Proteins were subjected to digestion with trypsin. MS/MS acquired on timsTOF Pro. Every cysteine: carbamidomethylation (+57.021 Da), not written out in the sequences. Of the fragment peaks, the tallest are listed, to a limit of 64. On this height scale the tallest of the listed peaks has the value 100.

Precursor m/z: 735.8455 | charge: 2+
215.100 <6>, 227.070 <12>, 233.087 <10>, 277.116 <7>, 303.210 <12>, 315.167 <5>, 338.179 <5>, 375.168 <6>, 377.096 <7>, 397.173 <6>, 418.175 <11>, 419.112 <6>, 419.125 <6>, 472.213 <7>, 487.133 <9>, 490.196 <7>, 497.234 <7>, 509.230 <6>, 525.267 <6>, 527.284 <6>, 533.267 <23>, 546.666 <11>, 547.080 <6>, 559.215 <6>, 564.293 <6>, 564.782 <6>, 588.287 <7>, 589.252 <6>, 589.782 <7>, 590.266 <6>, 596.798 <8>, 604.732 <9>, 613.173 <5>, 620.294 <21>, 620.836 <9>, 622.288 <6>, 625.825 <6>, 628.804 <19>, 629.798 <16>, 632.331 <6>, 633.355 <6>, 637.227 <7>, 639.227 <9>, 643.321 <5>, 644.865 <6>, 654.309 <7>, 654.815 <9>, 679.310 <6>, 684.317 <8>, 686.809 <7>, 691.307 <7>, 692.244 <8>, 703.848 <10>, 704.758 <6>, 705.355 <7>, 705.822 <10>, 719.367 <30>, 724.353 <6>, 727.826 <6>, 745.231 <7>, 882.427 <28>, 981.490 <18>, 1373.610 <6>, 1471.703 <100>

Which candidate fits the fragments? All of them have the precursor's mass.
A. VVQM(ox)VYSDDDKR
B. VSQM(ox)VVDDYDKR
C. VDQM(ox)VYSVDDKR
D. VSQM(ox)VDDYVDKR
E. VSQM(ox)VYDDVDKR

Answer: C
Matching b and y ions: 2 for A, 2 for B, 10 for C, 2 for D and 3 for E.

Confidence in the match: 99%
Annotated peaks:
m/z 719.367: y6
m/z 882.427: y7
m/z 533.267: y4
m/z 620.294: y10-NH3^2
m/z 628.804: y10^2
m/z 981.490: y8
m/z 303.210: y2
m/z 703.848: p-CH4SO^2
m/z 596.798: y10-CH4SO^2
m/z 490.196: b4
m/z 525.267: b5-CH4SO
m/z 215.100: b2
m/z 564.782: y9^2
m/z 632.331: y5
m/z 375.168: int(QM(ox)V)
m/z 315.167: a3